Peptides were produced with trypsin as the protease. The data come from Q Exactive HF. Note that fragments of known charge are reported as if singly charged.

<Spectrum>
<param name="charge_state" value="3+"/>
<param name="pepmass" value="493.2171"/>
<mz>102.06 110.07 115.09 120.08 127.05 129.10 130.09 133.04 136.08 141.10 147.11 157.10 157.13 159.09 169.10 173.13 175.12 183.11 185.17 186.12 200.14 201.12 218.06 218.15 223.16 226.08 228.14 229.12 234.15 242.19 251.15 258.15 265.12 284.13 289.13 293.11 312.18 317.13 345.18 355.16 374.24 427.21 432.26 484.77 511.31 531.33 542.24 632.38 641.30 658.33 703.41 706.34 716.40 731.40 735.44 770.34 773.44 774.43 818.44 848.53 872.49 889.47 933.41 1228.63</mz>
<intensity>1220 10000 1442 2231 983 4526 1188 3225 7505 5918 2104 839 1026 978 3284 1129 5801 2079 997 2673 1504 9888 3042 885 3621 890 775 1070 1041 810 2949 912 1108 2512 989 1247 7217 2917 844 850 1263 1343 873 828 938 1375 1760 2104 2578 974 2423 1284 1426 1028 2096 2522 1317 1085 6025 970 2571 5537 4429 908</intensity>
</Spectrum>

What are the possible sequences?
DLC[Carbamidomethyl]GVYEVDDHR
Reliability: almost certain

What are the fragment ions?
H immonium	110.07
a2	201.12
Y immonium	136.08
y2	312.18
y1	175.12
y7	933.41
C(cam) immonium	133.04
int. C[Carbamidomethyl]GV	317.13
y5	641.30
y6	770.34
y4	542.24
y3	427.21
E immonium	102.06
b2	229.12

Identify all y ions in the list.
y1, y2, y3, y4, y5, y6 and y7.

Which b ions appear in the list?
b2.

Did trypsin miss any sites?
No missed sites.

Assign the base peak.
The ion H immonium accounts for m/z 110.07: the immonium ion of histidine.